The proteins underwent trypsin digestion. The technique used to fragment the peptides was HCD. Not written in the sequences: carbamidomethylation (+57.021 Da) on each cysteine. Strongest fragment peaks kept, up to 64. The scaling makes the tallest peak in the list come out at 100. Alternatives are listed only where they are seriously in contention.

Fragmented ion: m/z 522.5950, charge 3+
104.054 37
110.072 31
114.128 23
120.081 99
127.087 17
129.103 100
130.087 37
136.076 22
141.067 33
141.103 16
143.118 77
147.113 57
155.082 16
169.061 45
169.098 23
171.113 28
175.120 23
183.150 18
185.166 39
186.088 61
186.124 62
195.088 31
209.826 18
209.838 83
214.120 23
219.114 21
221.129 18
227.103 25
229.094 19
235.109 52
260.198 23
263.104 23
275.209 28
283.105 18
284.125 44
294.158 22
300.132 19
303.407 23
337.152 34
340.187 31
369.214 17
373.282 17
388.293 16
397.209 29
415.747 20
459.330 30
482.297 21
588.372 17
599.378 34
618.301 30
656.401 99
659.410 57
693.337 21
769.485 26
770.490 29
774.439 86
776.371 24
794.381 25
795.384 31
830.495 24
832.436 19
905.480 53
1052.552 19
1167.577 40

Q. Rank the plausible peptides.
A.
- ANNVDFMDAEALKK, probability 0.99

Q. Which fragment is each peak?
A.
  147.113 y1
  275.209 y2
  388.293 y3
  459.330 y4
  588.372 y5
  659.410 y6
  774.439 y7
  905.480 y8
  1052.552 y9
  1167.577 y10
  186.088 b2
  300.132 b3
  129.103 y1-H2O
  130.087 y1-NH3
  169.061 b2-NH3
  283.105 b3-NH3
  104.054 M immonium
  120.081 F immonium
Likely co-fragmented peptide: AVGHVNDTLGPELIK, charge 3, m/z 521.62; its peaks: b2 171.113, y2 260.198, y3 373.282, y5 599.378, y6 656.401, b7 693.337, y7 769.485, b8 794.381